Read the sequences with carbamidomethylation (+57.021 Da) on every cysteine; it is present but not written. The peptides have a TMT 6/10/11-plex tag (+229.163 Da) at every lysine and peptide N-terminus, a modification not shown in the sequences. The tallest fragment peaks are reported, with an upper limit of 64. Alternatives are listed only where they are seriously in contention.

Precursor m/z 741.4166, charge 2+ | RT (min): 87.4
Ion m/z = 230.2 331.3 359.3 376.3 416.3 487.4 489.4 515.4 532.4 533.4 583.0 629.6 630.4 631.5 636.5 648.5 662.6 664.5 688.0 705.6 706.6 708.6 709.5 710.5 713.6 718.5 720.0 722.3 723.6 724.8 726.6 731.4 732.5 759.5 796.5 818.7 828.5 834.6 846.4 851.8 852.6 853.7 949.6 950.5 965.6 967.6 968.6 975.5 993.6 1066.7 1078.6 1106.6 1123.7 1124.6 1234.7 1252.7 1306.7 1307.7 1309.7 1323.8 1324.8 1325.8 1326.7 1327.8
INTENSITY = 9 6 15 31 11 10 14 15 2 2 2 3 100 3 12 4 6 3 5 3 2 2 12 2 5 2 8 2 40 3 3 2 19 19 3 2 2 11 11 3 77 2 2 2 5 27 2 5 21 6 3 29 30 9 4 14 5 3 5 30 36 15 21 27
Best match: EGVDESFIK (high)
Modified residues: only the fixed ones
Calculated mass: 1480.8179 Da
Source protein: HEAT repeat-containing protein 1 (HEATR1, Q9H583)
Residues: 511-519
Neutral mass: 1480.819 Da
Residues the ladder does not order: none
Annotated peaks: 376.3 (y1), 489.4 (y2), 636.5 (y3), 723.6 (y4), 852.6 (y5), 967.6 (y6), 1066.7 (y7), 1123.7 (y8), 359.3 (b1), 416.3 (b2), 515.4 (b3), 630.4 (b4), 759.5 (b5), 846.4 (b6), 993.6 (b7), 1106.6 (b8), 705.6 (y4-H2O), 834.6 (y5-H2O), 949.6 (y6-H2O), 950.5 (y6-NH3), 828.5 (b6-H2O), 975.5 (b7-H2O), 331.3 (a1), 487.4 (a3), 731.4 (a5), 965.6 (a7), 1078.6 (a8), 732.5 (prec-H2O^2), 631.5 (b4 iso1), 706.6 (y4-H2O iso1), 853.7 (y5 iso1), 968.6 (y6 iso1), 1124.6 (y8 iso1)

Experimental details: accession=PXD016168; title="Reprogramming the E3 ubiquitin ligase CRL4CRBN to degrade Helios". Species of origin: Homo sapiens. Recorded for this sample: run type: fraction series; strain: Jurkat; material: cells; health: T-cell acute lymphoblastic leukemia cell line; time: 4 hours; tmt channels: vehicle (DMSO) x3, ALV1 1 µM, ALV2 1 µM; fraction: 24. Cleaved with trypsin. Setup: Orbitrap Fusion Lumos, CID. Low-resolution MS/MS; allow 0.5 m/z on fragment masses.